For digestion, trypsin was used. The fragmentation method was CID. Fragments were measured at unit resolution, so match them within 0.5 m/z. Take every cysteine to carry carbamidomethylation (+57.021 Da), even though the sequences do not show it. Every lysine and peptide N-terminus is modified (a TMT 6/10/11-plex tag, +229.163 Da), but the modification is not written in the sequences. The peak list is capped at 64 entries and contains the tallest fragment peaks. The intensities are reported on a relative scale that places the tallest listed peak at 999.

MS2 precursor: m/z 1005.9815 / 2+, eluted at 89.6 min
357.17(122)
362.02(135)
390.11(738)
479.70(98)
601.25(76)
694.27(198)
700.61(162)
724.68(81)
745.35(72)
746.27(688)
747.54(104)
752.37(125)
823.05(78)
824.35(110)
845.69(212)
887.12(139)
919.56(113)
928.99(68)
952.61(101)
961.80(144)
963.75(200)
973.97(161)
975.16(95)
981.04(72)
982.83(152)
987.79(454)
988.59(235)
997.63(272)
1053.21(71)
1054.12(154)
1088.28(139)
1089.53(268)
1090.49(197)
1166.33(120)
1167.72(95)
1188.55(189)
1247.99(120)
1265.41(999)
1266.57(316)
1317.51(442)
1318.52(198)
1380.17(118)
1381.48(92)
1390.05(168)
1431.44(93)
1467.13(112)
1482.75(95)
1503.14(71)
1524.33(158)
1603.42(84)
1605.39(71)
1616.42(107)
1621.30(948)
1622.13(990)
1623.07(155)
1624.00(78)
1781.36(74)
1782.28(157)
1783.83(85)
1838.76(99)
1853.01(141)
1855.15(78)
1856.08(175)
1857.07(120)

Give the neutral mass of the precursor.
The m/z less the proton mass (1.00728), all multiplied by 2, is 2009.948 Da.

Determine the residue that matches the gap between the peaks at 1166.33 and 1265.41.
The residue mass of valine (V) is 99.07, which matches the gap of 99.08.

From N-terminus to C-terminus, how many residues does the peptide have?
16 residues long.

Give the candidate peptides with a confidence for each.
CPGSDVIMVENANYGR
Reliability: confident, 99%

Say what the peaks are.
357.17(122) [none]
362.02(135) [a_1]
390.11(738) [b_1]
479.70(98) [none]
601.25(76) [none]
694.27(198) [y_6]
700.61(162) [none]
724.68(81) [none]
745.35(72) [none]
746.27(688) [b_5]
747.54(104) [none]
752.37(125) [none]
823.05(78) [y_7]
824.35(110) [none]
845.69(212) [none]
887.12(139) [none]
919.56(113) [none]
928.99(68) [none]
952.61(101) [none]
961.80(144) [none]
963.75(200) [none]
973.97(161) [none]
975.16(95) [none]
981.04(72) [none]
982.83(152) [none]
987.79(454) [none]
988.59(235) [none]
997.63(272) [none]
1053.21(71) [y_9]
1054.12(154) [none]
1088.28(139) [none]
1089.53(268) [b_8]
1090.49(197) [b_8 isotope]
1166.33(120) [y_10]
1167.72(95) [none]
1188.55(189) [b_9]
1247.99(120) [none]
1265.41(999) [y_11]
1266.57(316) [y_11 isotope]
1317.51(442) [b_10]
1318.52(198) [b_10 isotope]
1380.17(118) [none]
1381.48(92) [none]
1390.05(168) [none]
1431.44(93) [b_11]
1467.13(112) [none]
1482.75(95) [none]
1503.14(71) [none]
1524.33(158) [none]
1603.42(84) [none]
1605.39(71) [none]
1616.42(107) [none]
1621.30(948) [y_15]
1622.13(990) [y_15 isotope]
1623.07(155) [none]
1624.00(78) [none]
1781.36(74) [none]
1782.28(157) [none]
1783.83(85) [none]
1838.76(99) [none]
1853.01(141) [none]
1855.15(78) [none]
1856.08(175) [none]
1857.07(120) [none]